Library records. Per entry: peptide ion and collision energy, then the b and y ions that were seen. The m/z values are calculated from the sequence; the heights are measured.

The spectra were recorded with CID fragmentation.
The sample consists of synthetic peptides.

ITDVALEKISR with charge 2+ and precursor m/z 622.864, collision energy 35
{175.119, 1} "y1"
{215.139, 7} "b2"
{262.151, 11} "y2"
{330.166, 22} "b3"
{373.232, 4} "y6(2+)"
{375.235, 22} "y3"
{408.751, 7} "y7(2+)"
{429.234, 7} "b4"
{458.285, 54} "y8(2+)"
{492.292, 1} "b9(2+)"
{500.271, 16} "b5"
{503.330, 42} "y4"
{515.798, 65} "y9(2+)"
{566.322, 72} "y10(2+)"
{613.356, 45} "b6"
{632.373, 49} "y5"
{742.398, 11} "b7"
{745.457, 68} "y6"
{816.494, 100} "y7"
{870.493, 4} "b8"
{915.562, 19} "y8"
{983.577, 9} "b9"
{1030.589, 34} "y9"
{1070.609, 5} "b10"
{1131.637, 5} "y10"

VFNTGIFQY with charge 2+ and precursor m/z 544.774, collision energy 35
{182.081, 9} "y1"
{247.144, 1} "b2"
{310.140, 5} "y2"
{361.187, 3} "b3"
{457.208, 100} "y3"
{462.235, 4} "b4"
{519.256, 1} "b5"
{570.292, 1} "y4"
{627.314, 3} "y5"
{632.340, 87} "b6"
{728.361, 4} "y6"
{779.409, 5} "b7"
{842.404, 1} "y7"
{907.467, 15} "b8"
{989.473, 1} "y8"

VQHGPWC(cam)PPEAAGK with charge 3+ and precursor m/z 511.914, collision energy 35
{147.113, 1} "y1"
{183.100, 2} "b3(2+)"
{204.134, 1} "y2"
{228.134, 1} "b2"
{238.129, 1} "y5(2+)"
{260.137, 1} "b5(2+)"
{275.171, 1} "y3"
{286.656, 2} "y6(2+)"
{335.182, 62} "y7(2+)"
{346.208, 2} "y4"
{353.177, 7} "b6(2+)"
{365.193, 3} "b3"
{415.197, 16} "y8(2+)"
{422.215, 2} "b4"
{433.192, 87} "b7(2+)"
{475.251, 4} "y5"
{481.719, 14} "b8(2+)"
{519.267, 1} "b5"
{530.245, 1} "b9(2+)"
{572.304, 15} "y6"
{585.274, 3} "y11(2+)"
{594.766, 4} "b10(2+)"
{630.285, 2} "b11(2+)"
{653.803, 6} "y12(2+)"
{665.803, 1} "b12(2+)"
{669.357, 100} "y7"
{694.314, 2} "b13(2+)"
{705.347, 6} "b6"
{717.833, 1} "y13(2+)"
{829.387, 3} "y8"
{865.377, 18} "b7"
{1188.526, 1} "b10"
{1259.563, 1} "b11"